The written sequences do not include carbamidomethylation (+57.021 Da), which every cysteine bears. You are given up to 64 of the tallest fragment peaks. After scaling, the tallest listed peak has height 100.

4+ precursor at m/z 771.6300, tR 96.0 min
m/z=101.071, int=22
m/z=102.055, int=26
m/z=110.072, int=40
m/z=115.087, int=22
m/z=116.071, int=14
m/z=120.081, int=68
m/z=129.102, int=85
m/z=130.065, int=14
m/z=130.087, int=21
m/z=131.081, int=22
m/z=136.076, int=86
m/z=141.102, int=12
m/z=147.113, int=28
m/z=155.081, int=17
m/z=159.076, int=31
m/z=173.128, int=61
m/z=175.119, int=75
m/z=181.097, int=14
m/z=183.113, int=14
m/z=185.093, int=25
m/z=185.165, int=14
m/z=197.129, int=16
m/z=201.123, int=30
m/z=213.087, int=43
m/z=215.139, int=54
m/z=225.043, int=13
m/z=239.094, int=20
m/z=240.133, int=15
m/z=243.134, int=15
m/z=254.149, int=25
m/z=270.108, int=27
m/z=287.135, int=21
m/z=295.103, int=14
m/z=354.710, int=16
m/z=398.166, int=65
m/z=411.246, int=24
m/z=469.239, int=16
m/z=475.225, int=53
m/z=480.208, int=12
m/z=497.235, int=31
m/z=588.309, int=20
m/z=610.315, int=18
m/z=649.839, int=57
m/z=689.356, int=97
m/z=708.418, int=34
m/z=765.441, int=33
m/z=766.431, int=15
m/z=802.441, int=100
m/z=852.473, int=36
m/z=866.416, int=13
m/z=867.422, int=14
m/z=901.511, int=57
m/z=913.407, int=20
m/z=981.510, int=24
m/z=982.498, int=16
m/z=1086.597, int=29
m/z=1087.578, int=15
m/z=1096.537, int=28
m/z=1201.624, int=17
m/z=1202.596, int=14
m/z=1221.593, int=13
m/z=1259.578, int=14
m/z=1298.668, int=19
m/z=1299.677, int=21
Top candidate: EMATAASSSSLEKSYELPDGQVITIGNER
Match confidence: 0.90
Lower-ranked matches: none close
PTMs: none
Monoisotopic mass: 3082.4765 Da
Precursor error: +4.7 ppm
Bond coverage: 9 of 28
Neutral mass: 3082.491 Da
Residues whose order the peaks leave open: E1-L17, G20-Q21, G26-E28
Assigned peaks: 802.44 [y7], 689.36 [y6], 136.08 [imm. Y], 175.12 [y1], 398.17 [int(PDGQ)], 649.84 [y12²⁺], 901.51 [y8], 475.23 [y4], 497.24 [int(PDGQV)], 1086.60 [y10], 270.11 [int(PDG)], 102.06 [a1], 101.07 [imm. Q], 1299.68 [y12 M+1], 287.14 [y2-NH3], 588.31 [y5], 1298.67 [y12], 610.32 [int(PDGQVI)], 1201.62 [y11], 1202.60 [y22-H2O²⁺]

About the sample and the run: The analysed material came from Homo sapiens. The data were collected using HCD fragmentation.